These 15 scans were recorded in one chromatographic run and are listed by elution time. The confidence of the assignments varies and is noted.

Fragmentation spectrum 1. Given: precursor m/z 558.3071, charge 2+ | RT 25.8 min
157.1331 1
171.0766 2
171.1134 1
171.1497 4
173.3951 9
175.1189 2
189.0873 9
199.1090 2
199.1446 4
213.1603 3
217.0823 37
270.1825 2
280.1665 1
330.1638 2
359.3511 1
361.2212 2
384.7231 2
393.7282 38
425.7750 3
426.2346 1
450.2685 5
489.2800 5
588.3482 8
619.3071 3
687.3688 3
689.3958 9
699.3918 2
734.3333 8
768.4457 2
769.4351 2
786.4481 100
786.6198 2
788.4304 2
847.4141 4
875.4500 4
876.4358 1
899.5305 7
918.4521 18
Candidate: SEIPTVQSVR
Probability correct: 0.99
Alternative assignments: none close
Elemental formula: C47H82N14O17
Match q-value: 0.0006
Observed mass: 1114.600 Da
Peptide ends: one end was not made by the enzyme
Labelled peaks: [(171.1134, "int. PT-CO"), (175.1189, "y1"), (189.0873, "a2"), (199.1090, "int. PT"), (217.0823, "b2"), (330.1638, "b3"), (361.2212, "y3"), (384.7231, "y7-H2O^2+"), (393.7282, "y7^2+"), (426.2346, "int. PTVQ"), (450.2685, "y8^2+"), (489.2800, "y4"), (588.3482, "y5"), (689.3958, "y6"), (768.4457, "y7-H2O"), (786.4481, "y7"), (899.5305, "y8")]

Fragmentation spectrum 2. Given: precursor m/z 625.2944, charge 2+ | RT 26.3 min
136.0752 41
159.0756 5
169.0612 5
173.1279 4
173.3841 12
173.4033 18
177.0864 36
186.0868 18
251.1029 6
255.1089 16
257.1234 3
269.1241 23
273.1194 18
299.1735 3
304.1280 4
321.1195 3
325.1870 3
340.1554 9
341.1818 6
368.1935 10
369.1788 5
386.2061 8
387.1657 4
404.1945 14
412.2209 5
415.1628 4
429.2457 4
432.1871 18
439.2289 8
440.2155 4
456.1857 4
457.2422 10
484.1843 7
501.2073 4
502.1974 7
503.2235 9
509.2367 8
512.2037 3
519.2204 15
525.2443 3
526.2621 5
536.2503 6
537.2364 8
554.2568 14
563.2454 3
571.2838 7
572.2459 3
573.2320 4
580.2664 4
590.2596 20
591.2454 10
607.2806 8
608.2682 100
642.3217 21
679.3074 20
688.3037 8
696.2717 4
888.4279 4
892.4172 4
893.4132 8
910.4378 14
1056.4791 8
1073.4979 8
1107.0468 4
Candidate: ANSLANAPGNYSA
Probability correct: 0.99
Alternative assignments: none close
Elemental formula: C52H80N16O20
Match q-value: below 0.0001
Observed mass: 1248.574 Da
Peptide ends: one end was not made by the enzyme
Labelled peaks: [(136.0752, "Imm-Y"), (159.0756, "y2-H2O"), (169.0612, "b2-NH3"), (177.0864, "y2"), (186.0868, "b2"), (251.1029, "int. YS"), (255.1089, "b3-H2O"), (257.1234, "int. ANA"), (269.1241, "int. PGN"), (273.1194, "b3"), (299.1735, "int. LAN"), (340.1554, "y3"), (368.1935, "b4-H2O"), (369.1788, "b4-NH3"), (386.2061, "b4"), (429.2457, "a5"), (432.1871, "int. PGNY"), (439.2289, "b5-H2O"), (440.2155, "b5-NH3"), (457.2422, "b5"), (519.2204, "int. PGNYS"), (554.2568, "b6-NH3"), (571.2838, "b6"), (590.2596, "y6-H2O"), (591.2454, "y6-NH3"), (608.2682, "y6"), (642.3217, "b7"), (679.3074, "y7"), (892.4172, "b10-H2O"), (893.4132, "b10-NH3"), (910.4378, "b10"), (1056.4791, "b11-NH3"), (1073.4979, "b11")]

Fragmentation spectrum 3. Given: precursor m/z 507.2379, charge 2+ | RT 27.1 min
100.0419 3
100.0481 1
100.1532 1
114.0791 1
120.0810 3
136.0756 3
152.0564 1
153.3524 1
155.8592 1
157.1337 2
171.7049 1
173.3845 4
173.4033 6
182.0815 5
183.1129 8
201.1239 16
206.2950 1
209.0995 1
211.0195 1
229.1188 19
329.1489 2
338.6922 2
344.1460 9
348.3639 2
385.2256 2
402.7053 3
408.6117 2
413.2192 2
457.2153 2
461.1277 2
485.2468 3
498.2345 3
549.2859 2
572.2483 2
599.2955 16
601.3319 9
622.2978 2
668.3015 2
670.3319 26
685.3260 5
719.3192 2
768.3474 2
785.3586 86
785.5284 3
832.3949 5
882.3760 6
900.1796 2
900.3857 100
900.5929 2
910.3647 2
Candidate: IDDANRFY
Probability correct: 0.99
Alternative assignments: none close
Elemental formula: C45H64N12O15
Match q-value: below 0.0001
Observed mass: 1012.461 Da
Peptide ends: one end was not made by the enzyme
Labelled peaks: [(120.0810, "Imm-F"), (136.0756, "Imm-Y"), (182.0815, "y1"), (201.1239, "a2"), (229.1188, "b2"), (329.1489, "y2"), (344.1460, "b3"), (457.2153, "int. DANR"), (485.2468, "y3"), (498.2345, "p-H2O^2+"), (599.2955, "y4"), (668.3015, "b6-NH3"), (670.3319, "y5"), (685.3260, "b6"), (785.3586, "y6"), (832.3949, "b7"), (882.3760, "y7-H2O"), (900.3857, "y7")]

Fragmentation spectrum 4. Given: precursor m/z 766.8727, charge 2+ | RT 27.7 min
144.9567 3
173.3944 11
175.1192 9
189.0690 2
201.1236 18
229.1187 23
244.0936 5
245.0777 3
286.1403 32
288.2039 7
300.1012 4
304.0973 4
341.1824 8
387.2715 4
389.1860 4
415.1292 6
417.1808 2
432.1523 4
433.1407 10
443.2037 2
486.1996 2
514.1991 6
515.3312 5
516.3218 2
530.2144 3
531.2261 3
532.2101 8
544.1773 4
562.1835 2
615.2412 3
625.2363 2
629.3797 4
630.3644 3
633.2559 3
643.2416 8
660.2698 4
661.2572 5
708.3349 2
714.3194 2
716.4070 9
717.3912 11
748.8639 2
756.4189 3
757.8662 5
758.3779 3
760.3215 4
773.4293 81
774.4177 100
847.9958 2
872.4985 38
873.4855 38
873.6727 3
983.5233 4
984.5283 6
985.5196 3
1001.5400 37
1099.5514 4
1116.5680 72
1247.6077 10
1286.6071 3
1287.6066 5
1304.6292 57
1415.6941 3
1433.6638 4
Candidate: VEGMDQ[+0.9840]VGSNQVIR
Probability correct: 0.95
Alternative assignments: none close
Elemental formula: C62H105N19O24S
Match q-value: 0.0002
Observed mass: 1531.731 Da
Labelled peaks: [(175.1192, "y1"), (189.0690, "int. GM"), (201.1236, "a2"), (229.1187, "b2"), (245.0777, "int. DQ[+0.9840]"), (286.1403, "b3"), (288.2039, "y2"), (304.0973, "int. GMD"), (387.2715, "y3"), (389.1860, "a4"), (417.1808, "b4"), (433.1407, "int. EGMD"), (514.1991, "b5-H2O"), (515.3312, "y4"), (532.2101, "b5"), (629.3797, "y5"), (633.2559, "a6"), (643.2416, "b6-H2O"), (661.2572, "b6"), (708.3349, "y13-H2O^2+"), (716.4070, "y6"), (757.8662, "p-H2O^2+"), (760.3215, "b7"), (773.4293, "y7"), (872.4985, "y8"), (983.5233, "y9-H2O"), (1001.5400, "y9"), (1116.5680, "y10"), (1247.6077, "y11"), (1287.6066, "y12-NH3"), (1304.6292, "y12"), (1433.6638, "y13")]

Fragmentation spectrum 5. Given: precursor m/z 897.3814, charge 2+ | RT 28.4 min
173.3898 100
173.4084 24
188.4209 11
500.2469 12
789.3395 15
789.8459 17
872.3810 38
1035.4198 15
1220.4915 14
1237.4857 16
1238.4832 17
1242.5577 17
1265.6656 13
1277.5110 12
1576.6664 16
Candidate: GC[+57.0215]HFAAEVYDSGPNAQA
Probability correct: 0.90
Alternative assignments: none close
Elemental formula: C76H108N22O27S
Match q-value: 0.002
Observed mass: 1792.748 Da
Peptide ends: one end was not made by the enzyme
Labelled peaks: [(500.2469, "y5"), (872.3810, "b8"), (1035.4198, "b9"), (1237.4857, "b11"), (1238.4832, "b11 iso1"), (1576.6664, "b15")]

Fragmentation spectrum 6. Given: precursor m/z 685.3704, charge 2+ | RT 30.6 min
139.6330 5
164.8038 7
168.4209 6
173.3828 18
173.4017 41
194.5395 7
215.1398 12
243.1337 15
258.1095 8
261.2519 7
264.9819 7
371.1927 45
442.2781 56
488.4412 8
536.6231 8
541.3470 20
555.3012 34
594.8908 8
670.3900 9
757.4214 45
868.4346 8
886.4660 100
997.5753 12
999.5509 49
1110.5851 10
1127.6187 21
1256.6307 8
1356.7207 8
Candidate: LEQIESQ[+0.9840]VPLGR
Probability correct: 0.99
Alternative assignments: none close
Elemental formula: C59H100N16O21
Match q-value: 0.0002
Observed mass: 1368.726 Da
Labelled peaks: [(215.1398, "a2"), (243.1337, "b2"), (258.1095, "int. EQ"), (371.1927, "b3"), (442.2781, "y4"), (541.3470, "y5"), (555.3012, "y10-H2O^2+"), (670.3900, "y6"), (757.4214, "y7"), (886.4660, "y8"), (999.5509, "y9"), (1110.5851, "y10-NH3"), (1127.6187, "y10")]

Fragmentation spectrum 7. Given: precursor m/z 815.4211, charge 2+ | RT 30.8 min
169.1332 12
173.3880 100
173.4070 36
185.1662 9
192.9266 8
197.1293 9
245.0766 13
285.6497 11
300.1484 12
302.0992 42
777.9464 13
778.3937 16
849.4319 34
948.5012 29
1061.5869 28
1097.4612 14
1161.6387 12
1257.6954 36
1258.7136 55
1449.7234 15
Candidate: DEGAPVLVATTDGVGTK
Probability correct: 0.90
Alternative assignments: none close
Elemental formula: C69H116N18O27
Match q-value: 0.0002
Observed mass: 1628.828 Da
Peptide ends: one end was not made by the enzyme
Labelled peaks: [(245.0766, "b2"), (302.0992, "b3"), (778.3937, "y8"), (849.4319, "y9"), (948.5012, "y10"), (1061.5869, "y11"), (1257.6954, "y13")]

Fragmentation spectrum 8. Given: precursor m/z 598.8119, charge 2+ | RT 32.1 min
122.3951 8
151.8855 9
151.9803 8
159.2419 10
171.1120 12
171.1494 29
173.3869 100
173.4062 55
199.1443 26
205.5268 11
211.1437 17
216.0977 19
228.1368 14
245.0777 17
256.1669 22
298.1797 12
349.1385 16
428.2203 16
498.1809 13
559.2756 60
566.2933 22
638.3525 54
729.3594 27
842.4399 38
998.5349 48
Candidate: VAAGEPLPLSQD
Probability correct: 0.85
Alternative assignments: none close
Elemental formula: C52H85N13O19
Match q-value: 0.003
Observed mass: 1195.609 Da
Peptide ends: one end was not made by the enzyme
Labelled peaks: [(171.1120, "b2"), (245.0777, "y2-NH3"), (298.1797, "int. PLS"), (349.1385, "y3"), (428.2203, "b5"), (559.2756, "y5"), (638.3525, "b7")]

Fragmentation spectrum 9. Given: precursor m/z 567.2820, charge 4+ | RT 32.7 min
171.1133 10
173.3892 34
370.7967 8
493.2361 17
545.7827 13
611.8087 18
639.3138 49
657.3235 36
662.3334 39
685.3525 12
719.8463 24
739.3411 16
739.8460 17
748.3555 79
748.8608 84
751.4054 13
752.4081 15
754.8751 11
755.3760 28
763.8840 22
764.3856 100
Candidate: ELREELGDTDQEVKDFVSR with an M+1 precursor
Probability correct: 0.90
Alternative assignments: none close
Elemental formula: C95H153N27O37
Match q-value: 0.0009
Observed mass: 2265.099 Da (M+1 peak)
Labelled peaks: [(171.1133, "int. LG"), (545.7827, "y9-NH3^2+"), (611.8087, "y10^2+"), (639.3138, "b5-H2O"), (657.3235, "b5"), (662.3334, "y11^2+"), (719.8463, "y12^2+"), (739.8460, "y13-NH3^2+"), (748.3555, "y13^2+"), (748.8608, "y13^2+ iso1"), (751.4054, "y6"), (752.4081, "y6 iso1")]

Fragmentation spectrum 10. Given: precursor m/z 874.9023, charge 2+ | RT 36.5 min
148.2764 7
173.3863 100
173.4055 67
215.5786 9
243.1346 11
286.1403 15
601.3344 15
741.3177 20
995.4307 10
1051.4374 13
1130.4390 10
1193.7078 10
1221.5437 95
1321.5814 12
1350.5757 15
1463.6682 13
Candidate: DGILEPDW[+15.9949]STLDESR
Probability correct: 0.35
Alternative assignments: DGILEP[+15.9949]DWSTLDESR - 0.05
These differ only in where the modification sits.
Observed mass: 1747.790 Da
Labelled peaks (first sequence): [(286.1403, "b3"), (1221.5437, "y10"), (1350.5757, "y11"), (1463.6682, "y12")]

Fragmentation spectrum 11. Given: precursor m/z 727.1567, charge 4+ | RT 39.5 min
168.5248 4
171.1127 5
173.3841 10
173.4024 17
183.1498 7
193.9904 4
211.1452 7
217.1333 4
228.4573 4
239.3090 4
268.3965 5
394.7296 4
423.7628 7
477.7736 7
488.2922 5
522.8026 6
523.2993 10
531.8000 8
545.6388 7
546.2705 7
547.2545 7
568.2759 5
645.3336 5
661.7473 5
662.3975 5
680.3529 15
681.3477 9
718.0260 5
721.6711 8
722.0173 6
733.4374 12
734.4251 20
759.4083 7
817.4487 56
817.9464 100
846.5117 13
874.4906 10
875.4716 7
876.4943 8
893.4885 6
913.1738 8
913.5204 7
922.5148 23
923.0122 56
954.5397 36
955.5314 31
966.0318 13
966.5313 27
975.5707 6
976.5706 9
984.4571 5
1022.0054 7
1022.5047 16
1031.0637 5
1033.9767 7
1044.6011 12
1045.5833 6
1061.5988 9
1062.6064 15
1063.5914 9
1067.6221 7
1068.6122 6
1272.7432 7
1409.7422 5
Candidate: AVLIHQALQ[+0.9840]SPLPQFGHLPVLVNEQR
Probability correct: 0.90
Alternative assignments: none close
Elemental formula: C133H213N37O36
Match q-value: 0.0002
Observed mass: 2904.598 Da
Labelled peaks: [(171.1127, "b2"), (423.7628, "b8^2+"), (477.7736, "y8^2+"), (488.2922, "b9^2+"), (522.8026, "b10-H2O^2+"), (531.8000, "b10^2+"), (546.2705, "y4"), (645.3336, "y5"), (662.3975, "b6"), (680.3529, "int. PQFGHL"), (733.4374, "b7"), (817.4487, "y14^2+"), (817.9464, "y14^2+ iso1"), (846.5117, "b8"), (913.5204, "y16-H2O^2+"), (922.5148, "y16^2+"), (954.5397, "y8"), (966.0318, "y17^2+"), (966.5313, "y17^2+ iso1"), (975.5707, "b9"), (1044.6011, "b10-H2O"), (1045.5833, "b10-NH3"), (1062.6064, "b10"), (1067.6221, "y9"), (1272.7432, "b12")]

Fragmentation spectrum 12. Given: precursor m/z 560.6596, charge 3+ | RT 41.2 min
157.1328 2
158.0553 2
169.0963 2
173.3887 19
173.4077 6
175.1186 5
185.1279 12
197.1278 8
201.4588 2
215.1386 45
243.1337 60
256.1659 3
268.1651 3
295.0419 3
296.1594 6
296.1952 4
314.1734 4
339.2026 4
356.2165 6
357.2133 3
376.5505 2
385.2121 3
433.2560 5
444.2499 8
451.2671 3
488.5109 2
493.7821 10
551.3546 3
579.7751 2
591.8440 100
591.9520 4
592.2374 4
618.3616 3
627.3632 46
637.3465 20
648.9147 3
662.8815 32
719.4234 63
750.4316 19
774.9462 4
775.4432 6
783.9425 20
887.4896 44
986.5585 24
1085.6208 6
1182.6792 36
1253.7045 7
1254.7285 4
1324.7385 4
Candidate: IELAAPVVHIWYLR
Probability correct: 0.99
Alternative assignments: none close
Elemental formula: C82H126N20O18
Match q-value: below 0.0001
Observed mass: 1678.957 Da
Peptide ends: one end was not made by the enzyme
Labelled peaks: [(157.1328, "int. LA-CO"), (169.0963, "int. AP"), (175.1186, "y1"), (185.1279, "int. LA"), (197.1278, "int. PV"), (215.1386, "a2"), (243.1337, "b2"), (256.1659, "int. LAA"), (268.1651, "int. APV"), (296.1594, "int. ELA-H2O"), (296.1952, "int. PVV"), (314.1734, "int. ELA"), (339.2026, "int. AAPV"), (356.2165, "b3"), (433.2560, "y3-H2O"), (444.2499, "y6^2+"), (451.2671, "y3"), (493.7821, "y7^2+"), (591.8440, "y9^2+"), (627.3632, "y10^2+"), (637.3465, "y4"), (662.8815, "y11^2+"), (719.4234, "y12^2+"), (750.4316, "y5"), (774.9462, "y13-H2O^2+"), (775.4432, "y13-H2O^2+ iso1"), (783.9425, "y13^2+"), (887.4896, "y6"), (986.5585, "y7"), (1085.6208, "y8"), (1182.6792, "y9"), (1253.7045, "y10")]

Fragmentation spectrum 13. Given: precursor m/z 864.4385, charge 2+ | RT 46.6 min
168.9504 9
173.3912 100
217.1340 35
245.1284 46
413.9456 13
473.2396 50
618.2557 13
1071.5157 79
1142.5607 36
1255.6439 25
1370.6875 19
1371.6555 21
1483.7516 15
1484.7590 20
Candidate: PFLDLAPETWYFTK
Probability correct: 0.90
Alternative assignments: none close
Elemental formula: C86H118N16O22
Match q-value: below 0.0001
Observed mass: 1726.862 Da
Peptide ends: one end was not made by the enzyme
Labelled peaks: [(217.1340, "a2"), (245.1284, "b2"), (473.2396, "b4"), (1071.5157, "y8"), (1142.5607, "y9"), (1255.6439, "y10"), (1370.6875, "y11"), (1483.7516, "y12"), (1484.7590, "y12 iso1")]

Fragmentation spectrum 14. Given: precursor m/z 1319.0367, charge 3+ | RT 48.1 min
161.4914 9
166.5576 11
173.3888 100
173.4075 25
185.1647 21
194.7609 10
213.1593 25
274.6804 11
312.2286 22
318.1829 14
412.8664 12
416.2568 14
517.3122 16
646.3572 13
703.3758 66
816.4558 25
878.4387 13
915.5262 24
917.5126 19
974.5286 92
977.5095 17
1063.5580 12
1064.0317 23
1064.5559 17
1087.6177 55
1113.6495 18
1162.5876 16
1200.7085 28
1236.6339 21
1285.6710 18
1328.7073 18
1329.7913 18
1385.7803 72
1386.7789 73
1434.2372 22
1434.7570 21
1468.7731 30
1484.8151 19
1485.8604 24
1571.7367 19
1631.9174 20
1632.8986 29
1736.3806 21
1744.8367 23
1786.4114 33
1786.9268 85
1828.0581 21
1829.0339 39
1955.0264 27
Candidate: LVVAPSSGVFRPEAAN[+0.9840]C[+57.0215]VVGDPVFVGQLLGTIGETQIR with an M+1 precursor
Probability correct: 0.40
Alternative assignments: LVVAPSSGVFRPEAANC[+57.0215]VVGDPVFVGQLLGTIGETQIR with an M+2 precursor - 0.40; LVVAPSSGVFRPEAANC[+57.0215]VVGDPVFVGQ[+0.9840]LLGTIGETQIR with an M+1 precursor - 0.05
The 1 Da shift has two readings: isotope or deamidation.
Observed mass: 3954.088 Da (M+1 peak)
Labelled peaks (first sequence): [(185.1647, "a2"), (213.1593, "b2"), (312.2286, "b3"), (416.2568, "y3"), (517.3122, "y4"), (646.3572, "y5"), (703.3758, "y6"), (816.4558, "y7"), (917.5126, "y8"), (974.5286, "y9"), (1064.0317, "b21^2+"), (1087.6177, "y10"), (1113.6495, "b11"), (1200.7085, "y11"), (1385.7803, "y13"), (1386.7789, "y13 iso1"), (1434.2372, "b28^2+"), (1484.8151, "y14"), (1631.9174, "y15"), (1786.4114, "y34^2+"), (1786.9268, "y34^2+ iso1"), (1828.0581, "y17"), (1955.0264, "b19")]

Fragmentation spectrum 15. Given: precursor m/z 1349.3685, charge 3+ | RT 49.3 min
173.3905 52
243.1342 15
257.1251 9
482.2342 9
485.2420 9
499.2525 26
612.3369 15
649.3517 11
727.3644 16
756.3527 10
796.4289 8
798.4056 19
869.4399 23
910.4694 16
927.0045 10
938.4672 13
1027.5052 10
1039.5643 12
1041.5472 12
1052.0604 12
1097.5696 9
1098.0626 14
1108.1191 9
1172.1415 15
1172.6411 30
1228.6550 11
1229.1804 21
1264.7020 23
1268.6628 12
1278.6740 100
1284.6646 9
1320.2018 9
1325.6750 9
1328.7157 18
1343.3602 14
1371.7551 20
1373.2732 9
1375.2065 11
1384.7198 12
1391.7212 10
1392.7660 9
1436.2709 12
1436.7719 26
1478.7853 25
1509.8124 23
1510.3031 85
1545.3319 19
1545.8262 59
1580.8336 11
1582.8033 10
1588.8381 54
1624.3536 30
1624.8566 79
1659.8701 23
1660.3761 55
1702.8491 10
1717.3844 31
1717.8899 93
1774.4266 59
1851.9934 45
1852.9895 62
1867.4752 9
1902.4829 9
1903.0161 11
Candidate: LEAGQLDAASAFESQAIQ[+0.9840]LHLPYISLPASINFGSSSLAK
Probability correct: 0.80
Alternative assignments: none close
Observed mass: 4045.084 Da
Labelled peaks: [(243.1342, "b2"), (257.1251, "int. AGQ"), (482.2342, "b5-NH3"), (499.2525, "b5"), (612.3369, "b6"), (649.3517, "y7"), (727.3644, "b7"), (796.4289, "y8"), (798.4056, "b8"), (869.4399, "b9"), (910.4694, "y9"), (938.4672, "b10-H2O"), (1027.5052, "b11"), (1098.0626, "b21^2+"), (1108.1191, "y21^2+"), (1172.6411, "y22^2+"), (1229.1804, "y23^2+"), (1264.7020, "y24^2+"), (1268.6628, "y37^3+"), (1278.6740, "y13"), (1284.6646, "b24^2+"), (1320.2018, "y25-NH3^2+"), (1328.7157, "y25^2+"), (1343.3602, "p-H2O^3+"), (1384.7198, "b26^2+"), (1436.7719, "y27^2+"), (1478.7853, "y15"), (1510.3031, "y28^2+"), (1545.8262, "y29^2+"), (1580.8336, "y30-NH3^2+"), (1624.8566, "y31^2+"), (1660.3761, "y32^2+"), (1702.8491, "b17"), (1717.8899, "y33^2+"), (1774.4266, "y34^2+"), (1851.9934, "y18"), (1852.9895, "y18 iso1"), (1902.4829, "y37^2+")]

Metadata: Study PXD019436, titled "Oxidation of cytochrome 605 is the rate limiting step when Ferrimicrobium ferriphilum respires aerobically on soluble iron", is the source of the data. Species sampled: Ferrimicrobium acidiphilum DSM 19497. Experimental condition: run type: fraction series; strain: DSM 19497; material: cells; fraction: basic reverse phase fraction 05. Proteins were cut into peptides with trypsin. Acquisition details: instrument Orbitrap Fusion, fragmentation HCD.